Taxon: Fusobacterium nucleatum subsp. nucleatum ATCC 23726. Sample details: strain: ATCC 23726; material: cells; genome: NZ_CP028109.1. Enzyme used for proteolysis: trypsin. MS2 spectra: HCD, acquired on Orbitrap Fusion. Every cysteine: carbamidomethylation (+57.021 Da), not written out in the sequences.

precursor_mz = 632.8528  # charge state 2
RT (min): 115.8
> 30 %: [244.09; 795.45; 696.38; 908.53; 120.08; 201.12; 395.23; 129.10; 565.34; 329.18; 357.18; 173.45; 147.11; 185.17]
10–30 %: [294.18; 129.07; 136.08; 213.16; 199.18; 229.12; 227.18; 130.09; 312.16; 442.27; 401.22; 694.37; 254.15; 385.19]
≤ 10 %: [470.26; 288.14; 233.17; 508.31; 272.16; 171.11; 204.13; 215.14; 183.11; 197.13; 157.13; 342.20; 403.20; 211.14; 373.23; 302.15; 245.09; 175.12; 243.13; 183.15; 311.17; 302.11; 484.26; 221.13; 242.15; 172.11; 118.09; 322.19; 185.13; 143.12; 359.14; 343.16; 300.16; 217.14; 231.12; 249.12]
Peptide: GADILVMGLTFK
How sure: 0.99
Other contenders: none
Molecular formula: C58H97N13O16S; Precursor mass error: +1.1 ppm; Share of listed intensity explained: 79%; Bonds covered: 10 of 11; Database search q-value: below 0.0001; Protein: Nucleotide sugar dehydrogenase (wbtE, D5RFH2); Position in protein: 313-324; Organism: Fusobacterium nucleatum; Residues the ladder does not order: G1-A2
Peak assignments: {"147.11": "y(1)", "294.18": "y(2)", "395.23": "y(3)", "508.31": "y(4)", "565.34": "y(5)", "696.38": "y(6)", "795.45": "y(7)", "908.53": "y(8)", "129.07": "b(2)", "244.09": "b(3)", "357.18": "b(4)", "470.26": "b(5)", "129.10": "y(1)-H2O", "130.09": "y(1)-NH3", "329.18": "a(4)", "442.27": "a(5)", "143.12": "int(GL-CO)", "171.11": "int(GL)", "185.17": "int(LV-CO)", "197.13": "int(LT-H2O)", "199.18": "int(IL-CO)", "201.12": "int(DI-CO)", "213.16": "int(LV)", "215.14": "int(LT)", "221.13": "int(TF-CO)", "227.18": "int(IL)", "229.12": "int(DI)", "231.12": "int(VM)", "249.12": "int(TF)", "254.15": "int(GLT-H2O)", "272.16": "int(GLT)", "288.14": "int(VMG)", "300.16": "int(ADI)", "302.15": "int(MGL)", "342.20": "int(DIL)", "401.22": "int(LVMG)", "403.20": "int(MGLT)", "120.08": "imm F", "245.09": "b(3) isotope"}